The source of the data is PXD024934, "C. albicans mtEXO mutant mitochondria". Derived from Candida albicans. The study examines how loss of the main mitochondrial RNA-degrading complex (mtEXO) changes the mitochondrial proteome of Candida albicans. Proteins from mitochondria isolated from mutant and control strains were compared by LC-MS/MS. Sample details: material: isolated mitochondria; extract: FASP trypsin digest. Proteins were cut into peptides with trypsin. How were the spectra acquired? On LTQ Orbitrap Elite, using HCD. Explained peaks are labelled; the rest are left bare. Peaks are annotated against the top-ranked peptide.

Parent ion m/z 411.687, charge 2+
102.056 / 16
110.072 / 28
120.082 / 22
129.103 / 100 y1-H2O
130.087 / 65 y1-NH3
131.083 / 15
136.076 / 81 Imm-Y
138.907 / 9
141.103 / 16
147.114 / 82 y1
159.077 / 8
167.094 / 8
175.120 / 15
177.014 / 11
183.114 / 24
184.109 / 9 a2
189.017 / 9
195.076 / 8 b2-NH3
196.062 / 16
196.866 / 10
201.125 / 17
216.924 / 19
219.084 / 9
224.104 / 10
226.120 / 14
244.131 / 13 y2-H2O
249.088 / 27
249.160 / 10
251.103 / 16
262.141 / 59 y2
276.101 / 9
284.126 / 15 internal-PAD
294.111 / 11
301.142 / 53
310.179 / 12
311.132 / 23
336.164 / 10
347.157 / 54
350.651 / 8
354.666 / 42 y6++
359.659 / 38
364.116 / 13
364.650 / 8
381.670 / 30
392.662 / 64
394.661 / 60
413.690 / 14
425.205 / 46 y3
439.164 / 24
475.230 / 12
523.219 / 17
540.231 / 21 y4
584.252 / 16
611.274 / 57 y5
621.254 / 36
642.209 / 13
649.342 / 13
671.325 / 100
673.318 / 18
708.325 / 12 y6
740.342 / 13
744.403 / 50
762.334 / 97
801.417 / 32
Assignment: NPADYDK, probability 99%
Formula: C35H51N9O14
Calculated mass: 821.3555 Da
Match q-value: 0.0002
Protein: Aconitate hydratase, mitochondrial (ACO1, P82611)
Taxon: Candida albicans
Measured neutral mass: 821.359 Da